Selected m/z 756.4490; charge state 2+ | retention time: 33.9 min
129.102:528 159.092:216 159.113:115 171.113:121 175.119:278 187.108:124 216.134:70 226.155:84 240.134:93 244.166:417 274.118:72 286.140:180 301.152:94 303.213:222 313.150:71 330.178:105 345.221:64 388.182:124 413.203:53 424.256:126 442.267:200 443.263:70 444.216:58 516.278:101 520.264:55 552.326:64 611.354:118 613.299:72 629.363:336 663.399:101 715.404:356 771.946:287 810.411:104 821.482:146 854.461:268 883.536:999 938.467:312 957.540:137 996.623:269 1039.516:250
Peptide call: SVNSKIPALKEGLR (0.99)
Explained intensity: 42%; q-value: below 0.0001; From protein: Kinesin-like protein KIF2C (Kif2c, Q922S8); Protein positions: 92-105; Organism: Mus musculus
Marked peaks: 159.113 is a2 | 175.119 is y1 | 187.108 is b2 | 301.152 is b3 | 330.178 is internal NSK | 345.221 is y3 | 388.182 is b4 | 442.267 is internal ALKE | 443.263 is internal NSKI | 516.278 is b5 | 611.354 is b6-18 | 629.363 is b6 | 663.399 is y12^2+ | 883.536 is y8 | 996.623 is y9
Looks chimeric with: VADWTGATYQDKR (2+), giving 171.113 is b2 | 286.140 is b3 | 303.213 is y2 | 810.411 is y6 | 938.467 is y8 | 1039.516 is y9

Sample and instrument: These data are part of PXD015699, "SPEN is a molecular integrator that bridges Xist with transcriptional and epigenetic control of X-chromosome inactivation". Taxon: Mus musculus. Sample details: material: nuclear extract; extract: GFP-trap immunoprecipitate. Protein cleavage by trypsin. Instrument: Q Exactive HF-X (fragmentation by HCD).